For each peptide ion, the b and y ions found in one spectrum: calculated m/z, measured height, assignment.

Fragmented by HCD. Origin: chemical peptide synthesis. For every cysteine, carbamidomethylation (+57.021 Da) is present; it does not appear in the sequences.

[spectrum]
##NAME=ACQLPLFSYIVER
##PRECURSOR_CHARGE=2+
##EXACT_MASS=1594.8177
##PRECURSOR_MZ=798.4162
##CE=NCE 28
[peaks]
mz 175.119 intensity 2 "y1+"
mz 232.075 intensity 13 "b2+"
mz 304.162 intensity 2 "y2+"
mz 360.134 intensity 35 "b3+"
mz 403.230 intensity 3 "y3+"
mz 473.218 intensity 16 "b4+"
mz 516.314 intensity 1 "y4+"
mz 562.311 intensity 5 "y9++"
mz 570.270 intensity 1 "b5+"
mz 618.853 intensity 2 "y10++"
mz 679.377 intensity 2 "y5+"
mz 682.882 intensity 1 "y11++"
mz 683.354 intensity 1 "b6+"
mz 762.898 intensity 1 "y12++"
mz 766.409 intensity 7 "y6+"
mz 830.423 intensity 1 "b7+"
mz 913.478 intensity 6 "y7+"
mz 917.455 intensity 1 "b8+"
mz 1026.562 intensity 3 "y8+"
mz 1080.518 intensity 1 "b9+"
mz 1123.615 intensity 100 "y9+"
mz 1193.602 intensity 1 "b10+"
mz 1236.699 intensity 11 "y10+"
mz 1364.757 intensity 7 "y11+"

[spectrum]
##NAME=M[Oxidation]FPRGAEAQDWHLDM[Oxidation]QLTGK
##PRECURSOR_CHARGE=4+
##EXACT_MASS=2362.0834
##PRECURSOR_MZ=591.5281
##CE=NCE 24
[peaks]
mz 147.113 intensity 3 "y1+"
mz 204.134 intensity 2 "y2+"
mz 295.111 intensity 12 "b2+"
mz 305.182 intensity 4 "y3+"
mz 338.665 intensity 3 "b6++"
mz 403.187 intensity 5 "b7++"
mz 418.266 intensity 2 "y4+"
mz 438.705 intensity 4 "b8++"
mz 481.547 intensity 3 "b12+++"
mz 496.570 intensity 2 "y12+++"
mz 502.735 intensity 2 "b9++"
mz 519.242 intensity 2 "b13+++"
mz 520.249 intensity 2 "y13+++"
mz 529.769 intensity 5 "y9++"
mz 560.248 intensity 9 "b10++"
mz 622.808 intensity 37 "y10++"
mz 657.983 intensity 2 "y17+++"
mz 676.324 intensity 2 "b6+"
mz 680.322 intensity 13 "y11++"
mz 690.334 intensity 100 "y18+++"
mz 693.360 intensity 2 "y6+"
mz 739.357 intensity 14 "y19+++"
mz 744.351 intensity 11 "y12++"
mz 779.870 intensity 9 "y13++"
mz 805.366 intensity 4 "b7+"
mz 808.387 intensity 6 "y7+"
mz 844.391 intensity 3 "y14++"
mz 876.403 intensity 2 "b8+"
mz 921.471 intensity 5 "y8+"

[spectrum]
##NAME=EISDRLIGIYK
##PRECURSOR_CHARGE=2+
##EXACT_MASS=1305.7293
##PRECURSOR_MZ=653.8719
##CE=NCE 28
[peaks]
mz 147.113 intensity 46 "y1+"
mz 243.134 intensity 6 "b2+"
mz 310.176 intensity 79 "y2+"
mz 423.260 intensity 4 "y3+"
mz 431.779 intensity 11 "y7++"
mz 442.745 intensity 3 "b8++"
mz 445.193 intensity 1 "b4+"
mz 480.282 intensity 25 "y4+"
mz 499.287 intensity 3 "b9++"
mz 532.809 intensity 9 "y9++"
mz 580.819 intensity 2 "b10++"
mz 589.351 intensity 17 "y10++"
mz 593.366 intensity 5 "y5+"
mz 601.294 intensity 3 "b5+"
mz 706.450 intensity 2 "y6+"
mz 714.378 intensity 6 "b6+"
mz 827.462 intensity 23 "b7+"
mz 862.551 intensity 7 "y7+"
mz 884.484 intensity 38 "b8+"
mz 977.578 intensity 3 "y8+"
mz 997.568 intensity 100 "b9+"
mz 1064.610 intensity 26 "y9+"
mz 1160.631 intensity 50 "b10+"

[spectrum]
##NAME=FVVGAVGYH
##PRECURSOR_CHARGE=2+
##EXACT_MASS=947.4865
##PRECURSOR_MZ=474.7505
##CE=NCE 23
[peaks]
mz 156.077 intensity 5 "y1+"
mz 247.144 intensity 61 "b2+"
mz 273.637 intensity 1 "y5++"
mz 319.140 intensity 2 "y2+"
mz 346.213 intensity 7 "b3+"
mz 351.682 intensity 12 "y7++"
mz 376.162 intensity 7 "y3+"
mz 401.216 intensity 1 "y8++"
mz 403.234 intensity 1 "b4+"
mz 474.271 intensity 3 "b5+"
mz 475.230 intensity 12 "y4+"
mz 546.267 intensity 6 "y5+"
mz 573.340 intensity 1 "b6+"
mz 603.289 intensity 44 "y6+"
mz 630.361 intensity 1 "b7+"
mz 702.357 intensity 100 "y7+"
mz 793.424 intensity 1 "b8+"
mz 801.425 intensity 3 "y8+"

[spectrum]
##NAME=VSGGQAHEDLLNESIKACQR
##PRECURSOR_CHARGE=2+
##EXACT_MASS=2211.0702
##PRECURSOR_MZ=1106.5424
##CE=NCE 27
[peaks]
mz 463.208 intensity 1 "y3+"
mz 534.245 intensity 3 "y4+"
mz 637.305 intensity 2 "b7+"
mz 662.340 intensity 2 "y5+"
mz 766.348 intensity 3 "b8+"
mz 856.923 intensity 2 "y14++"
mz 862.456 intensity 1 "y7+"
mz 881.375 intensity 2 "b9+"
mz 994.459 intensity 2 "b10+"
mz 1013.492 intensity 2 "y18++"
mz 1105.542 intensity 2 "y9+"
mz 1107.543 intensity 100 "b11+"
mz 1218.626 intensity 2 "y10+"
mz 1331.710 intensity 2 "y11+"
mz 1350.628 intensity 1 "b13+"
mz 1446.737 intensity 2 "y12+"
mz 1575.780 intensity 2 "y13+"

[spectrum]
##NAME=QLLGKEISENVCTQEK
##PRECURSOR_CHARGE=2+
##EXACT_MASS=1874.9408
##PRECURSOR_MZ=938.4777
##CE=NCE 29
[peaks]
mz 242.150 intensity 46 "b2+"
mz 276.155 intensity 24 "y2+"
mz 355.234 intensity 34 "b3+"
mz 404.214 intensity 19 "y3+"
mz 505.262 intensity 29 "y4+"
mz 665.292 intensity 64 "y5+"
mz 732.854 intensity 17 "y12++"
mz 761.364 intensity 55 "y13++"
mz 782.477 intensity 23 "b7+"
mz 817.906 intensity 50 "y14++"
mz 878.404 intensity 39 "y7+"
mz 1007.446 intensity 38 "y8+"
mz 1094.478 intensity 100 "y9+"
mz 1207.562 intensity 57 "y10+"
mz 1336.605 intensity 80 "y11+"
mz 1521.721 intensity 41 "y13+"
mz 1634.805 intensity 20 "y14+"

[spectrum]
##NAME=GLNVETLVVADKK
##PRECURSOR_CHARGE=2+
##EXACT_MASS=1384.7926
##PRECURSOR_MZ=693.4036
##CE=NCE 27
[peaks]
mz 147.113 intensity 10 "y1+"
mz 171.113 intensity 15 "b2+"
mz 275.208 intensity 25 "y2+"
mz 285.156 intensity 64 "b3+"
mz 384.224 intensity 24 "b4+"
mz 390.235 intensity 10 "y3+"
mz 461.272 intensity 21 "y4+"
mz 513.267 intensity 7 "b5+"
mz 551.329 intensity 8 "y10++"
mz 560.340 intensity 22 "y5+"
mz 608.351 intensity 69 "y11++"
mz 614.314 intensity 8 "b6+"
mz 659.409 intensity 27 "y6+"
mz 727.398 intensity 8 "b7+"
mz 772.493 intensity 16 "y7+"
mz 826.467 intensity 10 "b8+"
mz 873.540 intensity 61 "y8+"
mz 925.535 intensity 7 "b9+"
mz 1002.583 intensity 100 "y9+"
mz 1101.651 intensity 29 "y10+"
mz 1111.599 intensity 4 "b11+"
mz 1215.694 intensity 15 "y11+"

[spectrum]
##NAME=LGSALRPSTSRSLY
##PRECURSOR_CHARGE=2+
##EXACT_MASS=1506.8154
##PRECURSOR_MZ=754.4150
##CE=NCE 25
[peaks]
mz 182.081 intensity 7 "y1+"
mz 295.165 intensity 8 "y2+"
mz 329.182 intensity 15 "b4+"
mz 442.266 intensity 7 "b5+"
mz 563.820 intensity 74 "b11++"
mz 598.367 intensity 48 "b6+"
mz 607.336 intensity 45 "b12++"
mz 625.330 intensity 6 "y5+"
mz 663.878 intensity 72 "b13++"
mz 669.362 intensity 12 "y12++"
mz 697.873 intensity 10 "y13++"
mz 726.378 intensity 18 "y6+"
mz 910.463 intensity 100 "y8+"

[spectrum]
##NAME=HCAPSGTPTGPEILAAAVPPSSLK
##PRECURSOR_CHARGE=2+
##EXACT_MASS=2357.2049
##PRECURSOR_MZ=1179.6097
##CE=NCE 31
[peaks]
mz 147.113 intensity 2 "y1+"
mz 260.197 intensity 1 "y2+"
mz 298.097 intensity 14 "b2+"
mz 347.229 intensity 2 "y3+"
mz 369.134 intensity 8 "b3+"
mz 434.261 intensity 1 "y4+"
mz 531.314 intensity 6 "y5+"
mz 553.219 intensity 1 "b5+"
mz 596.756 intensity 2 "b12++"
mz 610.240 intensity 1 "b6+"
mz 628.366 intensity 100 "y6+"
mz 653.298 intensity 5 "b13++"
mz 709.840 intensity 4 "b14++"
mz 711.288 intensity 8 "b7+"
mz 727.435 intensity 6 "y7+"
mz 745.359 intensity 5 "b15++"
mz 780.877 intensity 4 "b16++"
mz 798.472 intensity 3 "y8+"
mz 816.396 intensity 2 "b17++"
mz 824.469 intensity 1 "y17++"
mz 869.509 intensity 3 "y9+"
mz 909.388 intensity 2 "b9+"
mz 940.546 intensity 3 "y10+"
mz 966.410 intensity 3 "b10+"
mz 995.546 intensity 2 "y21++"
mz 1031.065 intensity 2 "y22++"
mz 1053.630 intensity 2 "y11+"
mz 1166.714 intensity 1 "y12+"
mz 1192.505 intensity 2 "b12+"
mz 1305.589 intensity 3 "b13+"
mz 1392.810 intensity 1 "y14+"
mz 1418.673 intensity 2 "b14+"
mz 1449.831 intensity 1 "y15+"
mz 1489.710 intensity 2 "b15+"
mz 1560.748 intensity 3 "b16+"
mz 1631.785 intensity 8 "b17+"
mz 1647.932 intensity 5 "y17+"
mz 1730.853 intensity 21 "b18+"
mz 1748.979 intensity 1 "y18+"
mz 1806.001 intensity 1 "y19+"
mz 1990.086 intensity 3 "y21+"